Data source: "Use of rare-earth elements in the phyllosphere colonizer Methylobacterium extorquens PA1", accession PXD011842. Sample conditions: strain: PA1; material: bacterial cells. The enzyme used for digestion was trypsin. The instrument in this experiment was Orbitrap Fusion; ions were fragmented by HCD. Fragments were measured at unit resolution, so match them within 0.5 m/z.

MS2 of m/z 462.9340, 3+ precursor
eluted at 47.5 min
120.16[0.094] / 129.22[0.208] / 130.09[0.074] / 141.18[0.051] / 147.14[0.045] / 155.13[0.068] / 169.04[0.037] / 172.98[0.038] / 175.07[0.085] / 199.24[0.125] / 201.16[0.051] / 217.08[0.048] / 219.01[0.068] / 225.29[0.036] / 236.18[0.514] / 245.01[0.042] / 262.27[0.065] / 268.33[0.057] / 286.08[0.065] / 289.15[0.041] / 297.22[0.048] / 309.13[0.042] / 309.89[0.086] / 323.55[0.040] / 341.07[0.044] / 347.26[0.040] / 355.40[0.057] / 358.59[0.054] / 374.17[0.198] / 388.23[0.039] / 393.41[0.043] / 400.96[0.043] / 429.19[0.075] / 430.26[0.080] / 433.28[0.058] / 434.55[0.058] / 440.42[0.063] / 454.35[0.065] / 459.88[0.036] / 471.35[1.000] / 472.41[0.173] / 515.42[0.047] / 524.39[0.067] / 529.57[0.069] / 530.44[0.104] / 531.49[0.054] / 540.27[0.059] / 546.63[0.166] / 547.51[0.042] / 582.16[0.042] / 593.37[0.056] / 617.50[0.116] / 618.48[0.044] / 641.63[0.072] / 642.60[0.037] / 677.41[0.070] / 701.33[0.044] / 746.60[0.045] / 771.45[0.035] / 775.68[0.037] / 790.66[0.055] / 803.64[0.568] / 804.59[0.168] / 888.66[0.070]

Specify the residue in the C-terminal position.
R, that is, arginine.

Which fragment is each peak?
175.07 -> y1, 471.35 -> y4, 236.18 -> y4²⁺, 433.28 -> b3, 546.63 -> b4, 617.50 -> b5, 746.60 -> b6, 803.64 -> b7, 129.22 -> a1, 374.17 -> y3 or b6²⁺, 472.41 -> y4 isotope, 547.51 -> b4 isotope, 618.48 -> b5 isotope, 804.59 -> b7 isotope

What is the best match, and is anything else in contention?
  RYLLAEGLPAQR (0.99)

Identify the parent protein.
UDP-N-acetylglucosamine 2-epimerase (TK0001_1609, A0A2N9ALI2), residues 151 to 162.

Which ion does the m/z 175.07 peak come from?
The ion at m/z 175.07 is y1, corresponding to the last residue (R), charge 1+.

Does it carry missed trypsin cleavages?
1, namely after R1.

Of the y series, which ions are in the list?
y1 and y4.